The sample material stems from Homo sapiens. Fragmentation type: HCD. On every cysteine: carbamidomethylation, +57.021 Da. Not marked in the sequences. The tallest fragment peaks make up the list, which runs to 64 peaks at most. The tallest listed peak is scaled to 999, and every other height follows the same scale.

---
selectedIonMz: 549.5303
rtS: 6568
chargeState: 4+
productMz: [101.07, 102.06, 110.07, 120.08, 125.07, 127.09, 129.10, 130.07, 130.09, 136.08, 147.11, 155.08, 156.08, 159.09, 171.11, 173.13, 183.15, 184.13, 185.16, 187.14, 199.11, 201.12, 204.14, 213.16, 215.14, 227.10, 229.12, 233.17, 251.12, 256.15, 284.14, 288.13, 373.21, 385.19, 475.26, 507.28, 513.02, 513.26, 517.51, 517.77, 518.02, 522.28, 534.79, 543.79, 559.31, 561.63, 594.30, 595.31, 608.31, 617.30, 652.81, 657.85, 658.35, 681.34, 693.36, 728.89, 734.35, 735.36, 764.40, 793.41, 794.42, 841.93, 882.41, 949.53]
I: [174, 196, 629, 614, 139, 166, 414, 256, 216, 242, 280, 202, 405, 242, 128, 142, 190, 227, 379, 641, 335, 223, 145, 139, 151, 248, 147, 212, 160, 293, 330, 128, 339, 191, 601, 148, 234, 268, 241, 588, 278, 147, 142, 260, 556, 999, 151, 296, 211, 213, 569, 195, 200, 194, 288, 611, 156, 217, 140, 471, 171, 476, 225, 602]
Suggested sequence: AGPWTPEAAVEHPEAVRQLH
Probability: 0.99
Modified residues: none
Chemical formula: C98H147N29O29
Peak assignments: {"561.63": "y15+++", "110.07": "imm. H", "728.89": "y13++", "949.53": "y8", "475.26": "y8++", "517.77": "y18++++ 13C", "841.93": "y15++", "793.41": "y14++", "156.08": "y1", "595.31": "y16+++", "693.36": "y12++", "518.02": "y18++++ 13C2", "543.79": "y9++", "159.09": "imm. W", "517.51": "y18++++", "608.31": "y10++", "658.35": "y11++ 13C", "102.06": "imm. E", "657.85": "y11++", "385.19": "int(PWT)", "101.07": "a2", "534.79": "y9-H2O++"}